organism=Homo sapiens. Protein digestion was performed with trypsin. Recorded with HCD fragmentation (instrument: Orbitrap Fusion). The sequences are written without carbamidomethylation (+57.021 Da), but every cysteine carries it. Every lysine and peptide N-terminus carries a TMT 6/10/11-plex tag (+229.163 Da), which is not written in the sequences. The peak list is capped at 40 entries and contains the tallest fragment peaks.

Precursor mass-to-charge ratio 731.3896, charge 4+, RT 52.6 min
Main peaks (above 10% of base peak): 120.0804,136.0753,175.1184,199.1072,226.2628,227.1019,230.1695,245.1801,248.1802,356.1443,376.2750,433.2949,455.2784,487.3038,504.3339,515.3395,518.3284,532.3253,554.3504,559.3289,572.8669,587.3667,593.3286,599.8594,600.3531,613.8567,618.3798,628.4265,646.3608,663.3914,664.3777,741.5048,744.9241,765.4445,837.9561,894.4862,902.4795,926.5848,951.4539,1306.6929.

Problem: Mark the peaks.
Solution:
ion	m/z
y(1)	376.2750
y(2)	504.3339
y(3)	618.3798
y(4)	765.4445
y(5)	894.4862
b(3)	515.3395
b(4)	628.4265
b(5)	741.5048
b(8)	926.5848
b(9)++	532.3253
b(10)++	613.8567
b(11)++	663.3914
b(12)++	744.9241
b(14)++	837.9561
y(2)-NH3	487.3038
internal-PE-CO	199.1072
internal-PE	227.1019
internal-PEE	356.1443
immonium F	120.0804
immonium Y	136.0753
whole tag	230.1695

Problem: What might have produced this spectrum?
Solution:
1) TIAILGAGHYVYADQPEEFNQK, almost certain

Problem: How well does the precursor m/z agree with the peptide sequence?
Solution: The theoretical value, m/z 731.3905, yields a relative error of -1.2 ppm.

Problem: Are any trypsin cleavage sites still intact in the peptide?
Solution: None.

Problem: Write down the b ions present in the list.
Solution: b3, b4, b5, b8, b9, b10, b11, b12 and b14.

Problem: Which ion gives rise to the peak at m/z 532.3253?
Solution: At m/z 532.3253 the ion is b(9)++, which denotes the first 9 residues (TIAILGAGH), charge 2+.